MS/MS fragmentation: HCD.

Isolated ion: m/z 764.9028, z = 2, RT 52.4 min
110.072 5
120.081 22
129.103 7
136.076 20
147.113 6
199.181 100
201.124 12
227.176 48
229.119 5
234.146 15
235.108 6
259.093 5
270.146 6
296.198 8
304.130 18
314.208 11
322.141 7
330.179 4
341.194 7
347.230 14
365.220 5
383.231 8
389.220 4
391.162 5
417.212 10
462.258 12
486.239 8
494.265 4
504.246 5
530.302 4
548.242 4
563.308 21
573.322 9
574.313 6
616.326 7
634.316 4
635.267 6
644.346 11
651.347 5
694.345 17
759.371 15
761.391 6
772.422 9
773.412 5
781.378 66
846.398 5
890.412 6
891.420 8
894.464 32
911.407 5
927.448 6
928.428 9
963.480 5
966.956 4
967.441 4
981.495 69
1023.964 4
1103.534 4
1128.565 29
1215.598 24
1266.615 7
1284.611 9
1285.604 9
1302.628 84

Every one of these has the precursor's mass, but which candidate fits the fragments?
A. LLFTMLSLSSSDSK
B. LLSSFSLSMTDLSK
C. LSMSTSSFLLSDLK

B fits best.

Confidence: 99%
Matched peaks: y1 at 147.11, y2 at 234.15, y3 at 347.23, y4 at 462.26, y5 at 563.31, y6 at 694.35, y7 at 781.38, y8 at 894.46, y9 at 981.50, y10 at 1128.57, y11 at 1215.60, y12 at 1302.63, b2 at 227.18, b3 at 314.21, y1-H2O at 129.10, y9-H2O at 963.48, y12-H2O at 1284.61, y12-NH3 at 1285.60, b3-H2O at 296.20, b4-H2O at 383.23, b5-H2O at 530.30, a2 at 199.18, internal-LS at 201.12, internal-DL at 229.12, internal-SF at 235.11, internal-SSF-H2O at 304.13, internal-SSF at 322.14, F immonium at 120.08